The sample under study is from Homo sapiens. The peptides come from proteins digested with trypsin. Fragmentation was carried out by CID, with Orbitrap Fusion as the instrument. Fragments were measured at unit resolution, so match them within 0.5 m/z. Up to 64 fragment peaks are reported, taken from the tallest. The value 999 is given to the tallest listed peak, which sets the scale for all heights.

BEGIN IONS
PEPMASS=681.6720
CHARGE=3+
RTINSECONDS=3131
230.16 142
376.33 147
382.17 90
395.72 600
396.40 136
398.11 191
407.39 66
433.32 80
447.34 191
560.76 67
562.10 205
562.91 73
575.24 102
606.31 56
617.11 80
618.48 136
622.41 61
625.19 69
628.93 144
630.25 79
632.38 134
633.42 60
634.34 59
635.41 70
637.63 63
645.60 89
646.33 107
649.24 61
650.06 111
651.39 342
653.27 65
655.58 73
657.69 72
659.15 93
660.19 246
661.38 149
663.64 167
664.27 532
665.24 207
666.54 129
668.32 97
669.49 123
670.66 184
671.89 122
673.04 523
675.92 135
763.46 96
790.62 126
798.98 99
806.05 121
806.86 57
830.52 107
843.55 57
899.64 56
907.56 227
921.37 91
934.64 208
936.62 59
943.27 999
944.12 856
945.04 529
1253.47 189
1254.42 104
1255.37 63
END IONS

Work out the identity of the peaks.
[(376.33, "y1"), (433.32, "y2"), (790.62, "y3"), (395.72, "y3++"), (562.10, "y6++"), (763.46, "y10++"), (798.98, "y11++"), (447.34, "b2"), (575.24, "b4"), (632.38, "b5"), (921.37, "b7"), (1253.47, "b10"), (806.05, "b11++"), (560.76, "b9-H2O++"), (618.48, "b10-H2O++"), (675.92, "precursor-H2O+++"), (633.42, "b5 13C"), (1254.42, "b10 13C")]

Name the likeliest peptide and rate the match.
{"[+229.1629]-GC[+57.0215]AGGC[+57.0215]EC[+57.0215]GDK[+229.1629]GK[+229.1629]": "confident"}

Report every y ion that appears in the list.
y1, y2, y3, y6, y10 and y11.